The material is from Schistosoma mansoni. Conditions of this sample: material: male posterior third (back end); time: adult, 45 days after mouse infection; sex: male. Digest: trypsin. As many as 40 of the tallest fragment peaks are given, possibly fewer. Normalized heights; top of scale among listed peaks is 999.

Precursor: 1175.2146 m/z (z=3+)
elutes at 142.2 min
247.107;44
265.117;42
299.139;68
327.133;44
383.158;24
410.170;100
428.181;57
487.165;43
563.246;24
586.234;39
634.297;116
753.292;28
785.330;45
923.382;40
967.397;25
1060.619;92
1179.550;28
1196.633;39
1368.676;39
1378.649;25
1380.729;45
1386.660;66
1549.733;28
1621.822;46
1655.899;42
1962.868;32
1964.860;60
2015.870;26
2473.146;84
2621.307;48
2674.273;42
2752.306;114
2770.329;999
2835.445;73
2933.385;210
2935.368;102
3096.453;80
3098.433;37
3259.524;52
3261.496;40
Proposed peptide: YTYYYPSIVTTRPLSSSGSYSNLSSDMQAER, 90%
PTMs: none | Chemical formula: C154H231N39O54S | Precursor mass error: -0.8 ppm | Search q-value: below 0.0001 | Precursor neutral mass: 3522.622 Da | Stretches of unproven order: Y1-T2, P6-I8, V9-L23, S24-D26, M27-R31
Ions assigned:
mz,ion
634.297,y5
923.382,y8 +SSD
2473.146,y23
2770.329,y26 +PSI
2933.385,y27 +Y
3096.453,y28 +Y
3259.524,y29 +Y
265.117,b2 +YT
428.181,b3 +Y
2752.306,y26-H2O
247.107,b2-H2O
410.170,b3-H2O
299.139,internal YY-CO
327.133,internal YY